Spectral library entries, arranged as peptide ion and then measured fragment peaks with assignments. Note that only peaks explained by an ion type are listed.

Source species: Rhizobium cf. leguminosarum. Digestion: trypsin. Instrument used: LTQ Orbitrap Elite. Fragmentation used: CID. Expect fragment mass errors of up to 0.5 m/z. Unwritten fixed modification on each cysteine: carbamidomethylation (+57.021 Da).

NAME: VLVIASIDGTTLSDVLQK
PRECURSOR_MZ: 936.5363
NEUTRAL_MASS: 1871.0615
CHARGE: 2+
|ProductMz|rel. int. %|Annotation|
|---:|---:|---:|
|388.15|36|y3|
|565.25|17|b6-H2O|
|602.07|23|y5|
|678.43|23|b7-H2O|
|689.33|47|y6|
|802.35|22|y7|
|811.53|18|b8|
|903.49|18|y8|
|1004.62|16|y9|
|1052.48|30|b11-H2O|
|1053.51|20|b11-H2O isotope|
|1061.62|65|y10|
|1158.54|27|y11-H2O|
|1165.65|52|b12-H2O|
|1176.53|100|y11|
|1177.52|88|y11 isotope|
|1270.60|27|b13|
|1289.49|39|y12|
|1385.78|17|b14|
|1484.67|44|b15|
|1560.73|20|y15|
|1597.78|30|b16|
|1708.85|20|b17-NH3|
|1725.74|21|b17|
$$$$
Chance of being right: 99%

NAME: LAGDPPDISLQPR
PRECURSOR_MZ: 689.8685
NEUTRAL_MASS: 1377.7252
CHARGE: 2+
|ProductMz|rel. int. %|Annotation|
|---:|---:|---:|
|357.04|10|b4|
|400.16|2|y3|
|463.25|2|y8^2+|
|511.74|100|y9^2+|
|597.76|4|y11^2+|
|600.32|8|y5|
|601.28|3|y5 isotope|
|666.41|2|b7|
|680.80|18|parent-H2O^2+|
|713.37|4|y6|
|779.35|6|b8|
|866.36|2|b9|
|925.52|9|y8|
|926.51|2|y8 isotope|
|979.53|2|b10|
|1022.54|33|y9|
|1023.60|12|y9 isotope|
|1107.53|4|b11|
|1108.61|2|b11 isotope|
|1194.69|4|y11|
|1195.70|2|y11 isotope|
|1204.57|2|b12|
$$$$
Chance of being right: 99%

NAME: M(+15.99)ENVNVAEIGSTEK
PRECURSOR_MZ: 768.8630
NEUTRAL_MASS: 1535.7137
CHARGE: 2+
|ProductMz|rel. int. %|Annotation|
|---:|---:|---:|
|276.82|11|b2|
|390.99|14|b3|
|462.01|13|a4|
|464.02|12|y4|
|490.00|38|b4|
|521.11|47|y5|
|604.05|12|b5|
|634.19|33|y6|
|686.10|15|b6-NH3|
|703.17|43|b6|
|704.11|18|b6 isotope|
|745.19|18|y7-H2O|
|759.65|21|parent-H2O^2+|
|834.23|100|y8|
|835.26|26|y8 isotope|
|903.28|22|b8|
|933.29|30|y9|
|999.27|11|b9-NH3|
|1016.36|27|b9|
|1017.43|10|b9 isotope|
|1047.38|88|y10|
|1048.38|38|y10 isotope|
|1146.40|23|y11|
|1147.39|14|y11 isotope|
|1260.54|33|y12|
$$$$
Chance of being right: 99%